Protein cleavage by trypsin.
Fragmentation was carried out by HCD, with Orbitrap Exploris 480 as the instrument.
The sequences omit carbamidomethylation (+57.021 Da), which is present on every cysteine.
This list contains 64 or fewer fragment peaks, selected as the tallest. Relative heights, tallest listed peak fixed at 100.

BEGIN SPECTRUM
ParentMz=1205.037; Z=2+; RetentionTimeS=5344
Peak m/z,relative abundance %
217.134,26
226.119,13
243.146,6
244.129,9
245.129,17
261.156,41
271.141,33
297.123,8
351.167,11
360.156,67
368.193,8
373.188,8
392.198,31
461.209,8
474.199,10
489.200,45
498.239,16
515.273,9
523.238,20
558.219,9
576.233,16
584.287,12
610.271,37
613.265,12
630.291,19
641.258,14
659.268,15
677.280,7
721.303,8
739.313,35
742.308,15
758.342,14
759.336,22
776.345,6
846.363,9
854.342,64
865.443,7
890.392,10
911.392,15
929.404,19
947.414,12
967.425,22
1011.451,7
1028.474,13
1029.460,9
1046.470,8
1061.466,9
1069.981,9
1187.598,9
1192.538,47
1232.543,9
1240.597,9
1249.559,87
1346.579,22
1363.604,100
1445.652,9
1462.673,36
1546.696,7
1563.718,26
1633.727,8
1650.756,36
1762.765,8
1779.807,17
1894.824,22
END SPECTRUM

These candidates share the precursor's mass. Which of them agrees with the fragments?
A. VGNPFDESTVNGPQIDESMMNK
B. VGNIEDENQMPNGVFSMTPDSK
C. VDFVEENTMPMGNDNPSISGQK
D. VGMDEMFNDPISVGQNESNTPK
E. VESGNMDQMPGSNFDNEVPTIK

Option A. The counts of b and y ions that match are 22 for A, 2 for B, 0 for C, 1 for D and 0 for E.

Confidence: firm, 99%
Identified fragments: 261.156 -> y2 | 392.198 -> y3 | 523.238 -> y4 | 610.271 -> y5 | 739.313 -> y6 | 854.342 -> y7 | 967.425 -> y8 | 1192.538 -> y10 | 1249.559 -> y11 | 1363.604 -> y12 | 1462.673 -> y13 | 1563.718 -> y14 | 1650.756 -> y15 | 1779.807 -> y16 | 1894.824 -> y17 | 1069.981 -> y19^2+ | 271.141 -> b3 | 368.193 -> b4 | 630.291 -> b6 | 759.336 -> b7 | 846.363 -> b8 | 947.414 -> b9 | 244.129 -> y2-17 | 721.303 -> y6-18 | 1232.543 -> y11-17 | 1346.579 -> y12-17 | 1445.652 -> y13-17 | 1546.696 -> y14-17 | 1633.727 -> y15-17 | 1762.765 -> y16-17 | 1061.466 -> y19-17^2+ | 351.167 -> b4-17 | 498.239 -> b5-17 | 613.265 -> b6-17 | 742.308 -> b7-17 | 929.404 -> b9-18 | 1028.474 -> b10-18 | 1029.460 -> b10-17 | 243.146 -> a3 | 217.134 -> PF-28 internal | 226.119 -> PQ internal | 245.129 -> PF internal | 360.156 -> PFD internal | 474.199 -> NPFD internal | 489.200 -> PFDE internal | 576.233 -> PFDES internal | 677.280 -> PFDEST internal